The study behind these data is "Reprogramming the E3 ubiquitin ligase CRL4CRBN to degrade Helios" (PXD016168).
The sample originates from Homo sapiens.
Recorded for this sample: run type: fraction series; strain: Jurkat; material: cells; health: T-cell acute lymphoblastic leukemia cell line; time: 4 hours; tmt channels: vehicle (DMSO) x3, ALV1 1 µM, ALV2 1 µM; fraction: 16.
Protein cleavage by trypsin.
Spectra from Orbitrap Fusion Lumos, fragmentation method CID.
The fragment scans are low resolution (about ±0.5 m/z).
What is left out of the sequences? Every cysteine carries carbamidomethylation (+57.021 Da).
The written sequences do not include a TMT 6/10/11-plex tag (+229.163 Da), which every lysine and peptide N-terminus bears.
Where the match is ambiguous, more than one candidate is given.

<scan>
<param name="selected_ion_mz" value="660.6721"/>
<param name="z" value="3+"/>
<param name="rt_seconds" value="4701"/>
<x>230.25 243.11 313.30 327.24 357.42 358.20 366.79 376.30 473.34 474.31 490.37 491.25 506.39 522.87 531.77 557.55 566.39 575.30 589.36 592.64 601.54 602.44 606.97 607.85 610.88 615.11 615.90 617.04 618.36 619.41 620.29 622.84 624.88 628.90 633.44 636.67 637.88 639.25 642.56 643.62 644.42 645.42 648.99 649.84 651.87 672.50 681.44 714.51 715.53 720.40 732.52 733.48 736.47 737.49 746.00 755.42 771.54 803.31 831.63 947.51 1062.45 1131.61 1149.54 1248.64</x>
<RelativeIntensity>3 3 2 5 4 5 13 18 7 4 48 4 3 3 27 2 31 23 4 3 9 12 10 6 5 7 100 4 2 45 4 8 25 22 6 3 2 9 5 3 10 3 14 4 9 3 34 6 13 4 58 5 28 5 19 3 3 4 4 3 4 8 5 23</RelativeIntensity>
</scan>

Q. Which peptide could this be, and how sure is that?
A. TEEM[Oxidation]PNDSVLENK, probability 0.99

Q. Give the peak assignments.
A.
- b9-18^2+, 615.90
- y4, 732.52
- y2, 490.37
- y3, 619.41
- b10^2+, 681.44
- b8-18^2+, 566.39
- b4, 736.47
- b7^2+, 531.77
- b9^2+, 624.88
- b8^2+, 575.30
- b9, 1248.64
- b11^2+, 746.00
- y1, 376.30
- y4^2+, 366.79
- y4-17, 715.53
- y3-17, 602.44
- b8-18, 1131.61
- y9^2+, 622.84
- y2-17, 473.34
- y4-18, 714.51
- b8, 1149.54
- y4 isotope, 733.48
- b4 isotope, 737.49
- y2 isotope, 491.25
- y5, 831.63
- y3 isotope, 620.29
- b3, 589.36
- b7, 1062.45
- b7-18^2+, 522.87
- b10-18^2+, 672.50
- b6, 947.51

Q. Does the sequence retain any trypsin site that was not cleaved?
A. None.